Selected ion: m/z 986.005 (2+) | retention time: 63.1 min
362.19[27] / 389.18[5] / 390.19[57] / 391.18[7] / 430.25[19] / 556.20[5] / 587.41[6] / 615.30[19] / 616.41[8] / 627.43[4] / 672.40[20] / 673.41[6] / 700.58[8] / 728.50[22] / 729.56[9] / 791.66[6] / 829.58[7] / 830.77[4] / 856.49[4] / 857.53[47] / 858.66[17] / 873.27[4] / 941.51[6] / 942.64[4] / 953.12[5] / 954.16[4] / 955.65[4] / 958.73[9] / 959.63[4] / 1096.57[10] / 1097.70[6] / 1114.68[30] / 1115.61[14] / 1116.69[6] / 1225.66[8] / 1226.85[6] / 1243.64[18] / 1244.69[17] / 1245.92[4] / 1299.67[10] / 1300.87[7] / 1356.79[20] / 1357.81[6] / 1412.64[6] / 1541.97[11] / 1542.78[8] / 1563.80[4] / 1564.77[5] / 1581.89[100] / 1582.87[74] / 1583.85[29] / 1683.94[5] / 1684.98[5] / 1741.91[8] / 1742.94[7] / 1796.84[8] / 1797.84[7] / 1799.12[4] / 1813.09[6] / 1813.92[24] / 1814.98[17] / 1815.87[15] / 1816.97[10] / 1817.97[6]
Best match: [TMT6plex]-C[Carbamidomethyl]PQLEEPSEIEAALR
Confidence: near certain, 98%
PTMs: a TMT 6/10/11-plex tag on the N-terminus and carbamidomethylation on C1 | Matched intensity: 76%
Fragment ions:
362.19: a1
390.19: b1
391.18: b1 iso1
430.25: y4
587.41: a3
615.30: b3
616.41: b3 iso1
672.40: y6
673.41: y6 iso1
700.58: a4
728.50: b4
729.56: b4 iso1
791.66: y14²⁺
829.58: a5
857.53: b5
858.66: b5 iso1
1096.57: y10-H2O
1114.68: y10
1115.61: y10 iso1
1225.66: y11-H2O
1226.85: y11-H2O iso1
1243.64: y11
1244.69: y11 iso1
1299.67: b9
1356.79: y12
1357.81: y12 iso1
1412.64: b10
1541.97: b11
1542.78: b11 iso1
1563.80: y14-H2O
1564.77: y14-NH3
1581.89: y14
1582.87: y14 iso1
1683.94: b13
1684.98: b13 iso1
1796.84: b14
1797.84: b14 iso1

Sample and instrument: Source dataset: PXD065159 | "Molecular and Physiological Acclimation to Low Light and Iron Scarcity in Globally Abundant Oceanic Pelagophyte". Sample: Pelagomonas calceolata. Recorded for this sample: strain: CCMP1756; material: cells; medium: Aquil synthetic seawater; mixed conditions: iron replete, deplete and resupply at high and low light, day and night, plus pooled reference; fraction: 10. Protein cleavage by trypsin. The instrument in this experiment was LTQ Orbitrap Velos; ions were fragmented by CID. Expect fragment mass errors of up to 0.5 m/z.